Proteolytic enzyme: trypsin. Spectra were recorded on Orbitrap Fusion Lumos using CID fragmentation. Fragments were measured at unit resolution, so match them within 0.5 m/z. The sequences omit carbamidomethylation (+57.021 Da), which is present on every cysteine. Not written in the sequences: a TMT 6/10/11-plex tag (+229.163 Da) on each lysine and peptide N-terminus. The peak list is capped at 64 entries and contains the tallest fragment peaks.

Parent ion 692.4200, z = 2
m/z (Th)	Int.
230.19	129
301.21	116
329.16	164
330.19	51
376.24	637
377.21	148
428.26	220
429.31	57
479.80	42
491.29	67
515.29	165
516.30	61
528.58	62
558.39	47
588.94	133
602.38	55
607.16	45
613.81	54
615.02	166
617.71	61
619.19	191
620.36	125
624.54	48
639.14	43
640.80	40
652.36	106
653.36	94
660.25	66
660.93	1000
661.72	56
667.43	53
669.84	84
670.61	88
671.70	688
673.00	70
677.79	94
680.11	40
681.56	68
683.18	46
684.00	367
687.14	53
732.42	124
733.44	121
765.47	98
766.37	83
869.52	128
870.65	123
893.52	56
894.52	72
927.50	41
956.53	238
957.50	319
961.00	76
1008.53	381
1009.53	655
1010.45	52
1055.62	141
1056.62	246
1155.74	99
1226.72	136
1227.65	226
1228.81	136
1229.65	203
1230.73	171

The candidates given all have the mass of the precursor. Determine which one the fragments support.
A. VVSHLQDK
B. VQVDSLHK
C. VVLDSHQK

(A)
Count the b and y ions that match: 15 for A, 7 for B and 7 for C.

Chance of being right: 0.99
Marked peaks:
* 376.24 = y1
* 1008.53 = b7
* 956.53 = y6
* 428.26 = b2
* 619.19 = y3
* 515.29 = b3
* 329.16 = b1
* 377.21 = y1 M+1
* 1055.62 = y7
* 869.52 = y5
* 732.42 = y4
* 301.21 = a1
* 652.36 = b4
* 765.47 = b5
* 491.29 = y2
* 516.30 = b3 M+1
* 429.31 = b2 M+1
* 893.52 = b6
* 602.38 = y3-NH3